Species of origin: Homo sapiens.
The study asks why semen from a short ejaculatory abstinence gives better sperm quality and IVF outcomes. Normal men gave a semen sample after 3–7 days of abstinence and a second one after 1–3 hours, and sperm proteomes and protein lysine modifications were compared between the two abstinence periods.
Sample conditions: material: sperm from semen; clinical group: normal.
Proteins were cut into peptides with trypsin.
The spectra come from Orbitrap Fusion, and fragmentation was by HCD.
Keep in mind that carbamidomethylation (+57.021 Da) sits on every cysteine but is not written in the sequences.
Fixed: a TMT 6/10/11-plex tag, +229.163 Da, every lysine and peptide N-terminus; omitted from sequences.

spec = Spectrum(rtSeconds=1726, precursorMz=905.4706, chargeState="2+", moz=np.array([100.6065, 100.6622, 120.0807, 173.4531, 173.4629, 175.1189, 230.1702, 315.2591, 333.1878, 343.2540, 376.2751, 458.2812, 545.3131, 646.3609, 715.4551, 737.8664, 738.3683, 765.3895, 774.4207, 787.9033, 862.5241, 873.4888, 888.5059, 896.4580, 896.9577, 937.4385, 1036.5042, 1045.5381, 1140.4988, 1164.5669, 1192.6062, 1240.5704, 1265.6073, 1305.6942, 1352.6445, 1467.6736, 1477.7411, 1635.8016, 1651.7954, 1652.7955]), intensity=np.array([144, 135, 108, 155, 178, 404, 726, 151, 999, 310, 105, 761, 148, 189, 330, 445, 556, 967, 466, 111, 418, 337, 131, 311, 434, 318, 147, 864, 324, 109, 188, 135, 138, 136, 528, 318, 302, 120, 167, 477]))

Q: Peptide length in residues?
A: 15 residues long.

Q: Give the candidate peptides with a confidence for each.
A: LDSTQVGDFLGDSAR, fairly high

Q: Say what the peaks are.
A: 120.0807 = Imm-F; 175.1189 = y1; 230.1702 = whole tag; 315.2591 = a1; 333.1878 = y3; 343.2540 = b1; 458.2812 = b2; 545.3131 = b3; 646.3609 = b4; 765.3895 = y7; 774.4207 = b5; 873.4888 = b6; 896.4580 = parent-H2O^2+; 896.9577 = parent-NH3^2+; 937.4385 = y9; 1036.5042 = y10; 1045.5381 = b8; 1164.5669 = y11; 1192.6062 = b9; 1265.6073 = y12; 1305.6942 = b10; 1352.6445 = y13; 1467.6736 = y14; 1477.7411 = b12; 1635.8016 = b14